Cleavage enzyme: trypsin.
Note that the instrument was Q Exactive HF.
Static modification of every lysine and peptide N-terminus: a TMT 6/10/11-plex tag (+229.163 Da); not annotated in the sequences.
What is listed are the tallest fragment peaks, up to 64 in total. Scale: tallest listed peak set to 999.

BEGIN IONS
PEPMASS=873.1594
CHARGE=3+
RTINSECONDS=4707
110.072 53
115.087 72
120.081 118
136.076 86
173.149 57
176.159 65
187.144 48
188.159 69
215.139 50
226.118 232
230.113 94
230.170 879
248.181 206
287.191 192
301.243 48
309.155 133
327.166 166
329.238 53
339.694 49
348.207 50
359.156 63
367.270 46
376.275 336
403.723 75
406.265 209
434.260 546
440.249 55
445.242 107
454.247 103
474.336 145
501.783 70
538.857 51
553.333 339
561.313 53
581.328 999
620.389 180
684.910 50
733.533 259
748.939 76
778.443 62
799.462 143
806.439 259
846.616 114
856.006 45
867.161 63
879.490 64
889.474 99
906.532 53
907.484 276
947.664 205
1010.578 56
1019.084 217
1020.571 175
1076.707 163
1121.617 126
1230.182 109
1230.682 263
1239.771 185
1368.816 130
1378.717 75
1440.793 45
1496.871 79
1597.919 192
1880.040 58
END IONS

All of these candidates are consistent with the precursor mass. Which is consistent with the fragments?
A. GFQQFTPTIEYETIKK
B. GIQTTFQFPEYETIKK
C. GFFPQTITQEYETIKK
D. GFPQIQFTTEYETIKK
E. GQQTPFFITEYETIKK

Answer: C, GFFPQTITQEYETIKK.

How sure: 0.99
Marked peaks: 120.081 immonium F; 136.076 immonium Y; 187.144 TI-CO internal; 215.139 TI internal; 226.118 PQ internal; 230.113 QT internal; 230.170 cleaved tag; 287.191 b1; 309.155 PQT-H2O internal; 327.166 PQT internal; 359.156 TQE internal; 367.270 y2²⁺; 376.275 y1; 406.265 a2; 434.260 b2; 440.249 PQTI internal; 474.336 y4²⁺; 538.857 y5²⁺; 553.333 a3; 581.328 b3; 620.389 y6²⁺; 684.910 y7²⁺; 733.533 y2; 748.939 y8²⁺; 778.443 a5; 799.462 y9²⁺; 806.439 b5; 846.616 y3; 856.006 y10²⁺; 867.161 precursor-H2O³⁺; 879.490 a6; 889.474 b6-H2O; 906.532 y11²⁺; 907.484 b6; 947.664 y4; 1010.578 y13-NH3²⁺; 1019.084 y13²⁺; 1020.571 b7; 1076.707 y5; 1121.617 b8; 1239.771 y6; 1368.816 y7; 1378.717 b10; 1496.871 y8; 1597.919 y9